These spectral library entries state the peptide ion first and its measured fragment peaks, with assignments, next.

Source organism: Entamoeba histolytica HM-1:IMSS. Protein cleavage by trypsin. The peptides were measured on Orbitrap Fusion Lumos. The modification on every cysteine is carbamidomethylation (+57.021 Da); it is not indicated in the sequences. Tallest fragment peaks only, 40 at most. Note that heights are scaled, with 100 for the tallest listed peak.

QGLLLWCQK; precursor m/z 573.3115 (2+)
120.081 11.8
129.102 22.9 y1-H2O
130.086 9.8 y1-NH3
133.043 8.5 imm(C(cam))
136.076 11.6
140.082 9.1
141.066 6.8
147.113 19.3 y1
158.092 9.5 a2
159.092 18.0 imm(W)
168.077 32.7 b2-H2O
186.087 34.8 b2
199.180 19.0 internal LL-CO
227.176 11.0 internal LL
240.134 6.6
244.213 12.5
254.150 7.8
257.161 16.0 y2-H2O
258.145 24.7 y2-NH3
275.172 22.9 y2
281.161 18.7 b3-H2O
282.145 19.1 b3-NH3
289.096 17.5 internal CQ
299.171 42.4 b3
347.117 12.3 internal WC
367.234 22.9
394.245 19.3 b4-H2O
395.227 20.3 b4-NH3
418.174 9.4 y3-NH3
435.202 69.3 y3
460.202 7.0 internal LWC
507.329 23.2 b5-H2O
564.305 52.2 p-H2O++
604.253 14.5 y4-NH3
621.281 100.0 y4
693.406 8.7 b6-H2O
734.364 82.6 y5
847.448 47.5 y6
960.528 11.6 y7
1017.554 11.6 y8
ID confidence: firm, 99%